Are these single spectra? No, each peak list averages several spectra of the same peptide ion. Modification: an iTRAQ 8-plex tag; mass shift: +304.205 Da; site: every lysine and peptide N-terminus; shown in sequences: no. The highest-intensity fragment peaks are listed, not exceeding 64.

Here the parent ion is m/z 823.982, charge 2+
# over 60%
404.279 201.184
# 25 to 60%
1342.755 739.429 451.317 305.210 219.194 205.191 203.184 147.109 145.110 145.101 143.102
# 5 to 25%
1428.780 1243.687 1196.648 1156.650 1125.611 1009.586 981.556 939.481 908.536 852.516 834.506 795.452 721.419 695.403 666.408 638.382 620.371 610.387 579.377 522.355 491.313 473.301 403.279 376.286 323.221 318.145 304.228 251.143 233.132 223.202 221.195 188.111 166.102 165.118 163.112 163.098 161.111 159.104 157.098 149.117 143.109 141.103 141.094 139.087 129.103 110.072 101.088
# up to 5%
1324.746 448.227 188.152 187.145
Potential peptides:
- VSFTIESGAK, probability 99%
PTMs: only the fixed ones; Molecular formula: C60[13C]14H123N17[15N]2O22; Share of listed intensity explained: 41%; Species: Escherichia coli
Fragment matches: 305.21 tag ion, 376.29 a1, 404.28 b1, 451.32 y1, 473.30 b2-H2O, 491.31 b2, 522.36 y2, 579.38 y3, 610.39 a3, 620.37 b3-H2O, 638.38 b3, 666.41 y4, 721.42 b4-H2O, 739.43 b4, 795.45 y5, 834.51 b5-H2O, 852.52 b5, 908.54 y6, 981.56 b6, 1009.59 y7, 1125.61 b8, 1156.65 y8, 1196.65 b9, 1243.69 y9

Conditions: Organism: Escherichia coli. Frag. method: HCD.